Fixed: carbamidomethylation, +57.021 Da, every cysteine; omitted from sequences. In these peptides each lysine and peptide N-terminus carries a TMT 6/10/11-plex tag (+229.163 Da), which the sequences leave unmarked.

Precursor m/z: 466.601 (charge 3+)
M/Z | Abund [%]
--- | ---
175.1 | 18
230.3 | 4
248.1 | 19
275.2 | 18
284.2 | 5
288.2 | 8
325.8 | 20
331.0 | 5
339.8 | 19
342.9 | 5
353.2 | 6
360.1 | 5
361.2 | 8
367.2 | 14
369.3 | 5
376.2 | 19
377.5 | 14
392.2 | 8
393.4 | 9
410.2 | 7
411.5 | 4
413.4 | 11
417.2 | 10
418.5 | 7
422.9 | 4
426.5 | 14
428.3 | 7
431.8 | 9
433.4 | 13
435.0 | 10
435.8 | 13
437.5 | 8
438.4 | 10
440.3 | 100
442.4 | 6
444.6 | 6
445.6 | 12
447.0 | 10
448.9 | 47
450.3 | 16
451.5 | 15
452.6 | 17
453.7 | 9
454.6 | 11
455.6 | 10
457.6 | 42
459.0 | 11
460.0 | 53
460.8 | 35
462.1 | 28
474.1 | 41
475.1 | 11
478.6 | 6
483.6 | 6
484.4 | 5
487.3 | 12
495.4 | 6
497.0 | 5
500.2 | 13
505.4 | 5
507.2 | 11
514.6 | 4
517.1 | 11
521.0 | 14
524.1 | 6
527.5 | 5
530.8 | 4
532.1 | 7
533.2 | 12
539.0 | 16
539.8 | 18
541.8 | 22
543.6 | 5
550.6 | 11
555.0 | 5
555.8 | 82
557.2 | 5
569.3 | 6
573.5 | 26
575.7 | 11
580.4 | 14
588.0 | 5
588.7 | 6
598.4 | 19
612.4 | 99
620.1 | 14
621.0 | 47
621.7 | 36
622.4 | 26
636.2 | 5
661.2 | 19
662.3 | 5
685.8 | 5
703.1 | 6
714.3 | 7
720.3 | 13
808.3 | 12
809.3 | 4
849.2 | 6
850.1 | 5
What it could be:
* YREFVWLR: 0.99
Modified residues: only the fixed ones; Chemical formula: C65[13C]4H101N16[15N]O14; Theoretical neutral mass: 1396.7818 Da; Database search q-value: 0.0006; Order not fixed by the main ion series: Y1-R2
Interpreted peaks:
y(1) +R 175.1
y(2) +L 288.2
y(3) +W 474.1
y(4) +V 573.5
y(5) +F 720.3
b(2)²⁺ +YR 275.2
b(3)²⁺ +E 339.8
b(4)²⁺ +F 413.4
b(6)²⁺ +VW 555.8
b(7)²⁺ +L 612.4
y(3) M+1 475.1

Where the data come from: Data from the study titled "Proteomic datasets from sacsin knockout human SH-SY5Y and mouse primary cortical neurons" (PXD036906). The sample was obtained from Mus musculus. Digest: trypsin. Fragmentation mode: CID. Fragment m/z values are accurate only to about 0.5.